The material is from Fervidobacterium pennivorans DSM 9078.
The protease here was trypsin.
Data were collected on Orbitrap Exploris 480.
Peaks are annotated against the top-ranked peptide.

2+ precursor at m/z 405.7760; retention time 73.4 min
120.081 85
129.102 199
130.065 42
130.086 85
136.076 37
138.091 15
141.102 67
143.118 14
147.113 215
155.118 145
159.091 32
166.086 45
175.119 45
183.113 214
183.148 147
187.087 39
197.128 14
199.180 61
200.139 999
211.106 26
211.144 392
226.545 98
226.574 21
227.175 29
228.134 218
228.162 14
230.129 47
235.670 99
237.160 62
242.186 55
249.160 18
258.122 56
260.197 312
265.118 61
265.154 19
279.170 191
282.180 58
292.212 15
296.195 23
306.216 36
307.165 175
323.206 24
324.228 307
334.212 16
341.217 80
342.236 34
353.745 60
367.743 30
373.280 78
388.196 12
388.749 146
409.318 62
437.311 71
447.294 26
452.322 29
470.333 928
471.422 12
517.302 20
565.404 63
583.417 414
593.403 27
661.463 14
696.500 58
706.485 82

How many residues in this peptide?
Its length is 7 residues.

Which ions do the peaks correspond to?
129.102: y1-H2O
130.086: y1-NH3
147.113: y1
183.148: internal LP-CO
199.180: internal LL-CO
200.139: a2
211.106: b2-NH3
211.144: internal LP
227.175: internal LL
228.134: b2
235.670: y4++
242.186: y2-H2O
260.197: y2
292.212: y5++
323.206: b3-H2O
324.228: internal LLP
341.217: b3
373.280: y3
437.311: internal LLPL
452.322: y4-H2O
470.333: y4
583.417: y5
696.500: y6

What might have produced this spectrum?
1. NLLPLLK | near certain

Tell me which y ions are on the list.
y1, y2, y3, y4, y5 and y6.

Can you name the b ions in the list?
b2 and b3.